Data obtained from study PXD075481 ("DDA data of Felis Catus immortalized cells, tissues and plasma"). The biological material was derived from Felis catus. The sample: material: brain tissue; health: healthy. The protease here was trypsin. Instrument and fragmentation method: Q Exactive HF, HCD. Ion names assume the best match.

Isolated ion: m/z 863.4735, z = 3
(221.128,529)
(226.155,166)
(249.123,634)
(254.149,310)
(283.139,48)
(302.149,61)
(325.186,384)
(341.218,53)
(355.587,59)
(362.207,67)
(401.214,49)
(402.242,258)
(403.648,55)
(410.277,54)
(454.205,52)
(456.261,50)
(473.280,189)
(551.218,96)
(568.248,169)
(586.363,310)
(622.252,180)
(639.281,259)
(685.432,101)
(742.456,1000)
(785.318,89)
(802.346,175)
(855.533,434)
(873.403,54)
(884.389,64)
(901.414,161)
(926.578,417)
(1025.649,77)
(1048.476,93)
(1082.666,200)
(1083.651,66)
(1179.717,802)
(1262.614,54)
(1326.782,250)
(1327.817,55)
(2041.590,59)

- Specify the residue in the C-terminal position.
  Arginine, written R.

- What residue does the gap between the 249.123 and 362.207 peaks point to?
  That is a gap of 113.084, so it matches leucine or isoleucine (L/I) (residue mass 113.084).

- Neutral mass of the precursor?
  2587.399 Da, where the mass equals 3 times (m/z − 1.00728).

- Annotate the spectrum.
  m/z 402.242: y4
m/z 473.280: y5
m/z 586.363: y6
m/z 685.432: y7
m/z 742.456: y8
m/z 855.533: y9
m/z 926.578: y10
m/z 1025.649: y11
m/z 1082.666: y12
m/z 1179.717: y13
m/z 1326.782: y14
m/z 249.123: b2
m/z 362.207: b3
m/z 1262.614: b12
m/z 456.261: y5-NH3
m/z 221.128: a2
m/z 254.149: int(PGV)
m/z 283.139: int(PGQ)
m/z 302.149: int(FPG)
m/z 325.186: int(PGVA)
m/z 341.218: int(GVAL)
m/z 401.214: int(VFPG)
m/z 454.205: int(PGQGN)
m/z 568.248: int(PGQGNN)

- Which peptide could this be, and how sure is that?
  {"TFIPGQGNNAYVFPGVALGVIAGGIR": "firm, 99%"}

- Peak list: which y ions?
  y4, y5, y6, y7, y8, y9, y10, y11, y12, y13 and y14.

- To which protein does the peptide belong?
  Malic enzyme (ME3, A0ABI7YKI8), residues 579 to 604.

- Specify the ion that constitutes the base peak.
  Peak m/z 742.456 -> y8: the last 8 residues (GVIAGGIR), charge 1+.

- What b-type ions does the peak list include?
  b2, b3 and b12.